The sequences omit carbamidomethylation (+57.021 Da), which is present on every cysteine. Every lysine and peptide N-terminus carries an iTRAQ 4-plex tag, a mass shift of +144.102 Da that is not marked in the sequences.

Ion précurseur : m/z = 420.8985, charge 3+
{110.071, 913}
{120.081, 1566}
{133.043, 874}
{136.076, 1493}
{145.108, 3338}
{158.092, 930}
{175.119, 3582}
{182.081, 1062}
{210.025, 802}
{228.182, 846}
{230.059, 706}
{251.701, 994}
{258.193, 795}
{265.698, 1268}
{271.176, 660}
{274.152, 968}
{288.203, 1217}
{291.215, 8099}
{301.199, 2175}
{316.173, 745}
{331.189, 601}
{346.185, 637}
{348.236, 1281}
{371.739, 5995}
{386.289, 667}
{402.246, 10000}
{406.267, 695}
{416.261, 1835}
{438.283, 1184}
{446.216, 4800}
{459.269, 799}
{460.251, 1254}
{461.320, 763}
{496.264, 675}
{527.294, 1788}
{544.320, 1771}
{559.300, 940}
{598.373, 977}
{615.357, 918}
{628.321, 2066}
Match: WDLSAQQIR
Assignment confidence: 99%
Theoretical neutral mass: 1259.6744 Da
Matched intensity: 34%
Bond coverage: 8 of 8
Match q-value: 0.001
From protein: Thimet oligopeptidase (Thop1, Q8C1A5)
Neutral mass: 1259.674 Da
Residues the ladder does not order: none
Fragment annotation:
{110.071, 913} "?"
{120.081, 1566} "?"
{133.043, 874} "?"
{136.076, 1493} "?"
{145.108, 3338} "cleaved tag"
{158.092, 930} "y1-NH3+"
{175.119, 3582} "y1+"
{182.081, 1062} "?"
{210.025, 802} "?"
{228.182, 846} "?"
{230.059, 706} "?"
{251.701, 994} "?"
{258.193, 795} "?"
{265.698, 1268} "?"
{271.176, 660} "y2-NH3+"
{274.152, 968} "?"
{288.203, 1217} "y2+"
{291.215, 8099} "?"
{301.199, 2175} "?"
{316.173, 745} "?"
{331.189, 601} "b1+"
{346.185, 637} "?"
{348.236, 1281} "?"
{371.739, 5995} "?"
{386.289, 667} "?"
{402.246, 10000} "?"
{406.267, 695} "?"
{416.261, 1835} "y3+"
{438.283, 1184} "?"
{446.216, 4800} "b2+"
{459.269, 799} "?"
{460.251, 1254} "?"
{461.320, 763} "?"
{496.264, 675} "?"
{527.294, 1788} "y4-NH3+"
{544.320, 1771} "y4+"
{559.300, 940} "b3+"
{598.373, 977} "?"
{615.357, 918} "y5+"
{628.321, 2066} "b4-H2O+"

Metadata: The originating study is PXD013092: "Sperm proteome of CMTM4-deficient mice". Biological source: Mus musculus. The sample: material: sperm; itraq mix: Cmtm4 knockout and wild type. Protease: trypsin. Mass spectrometer: Q Exactive.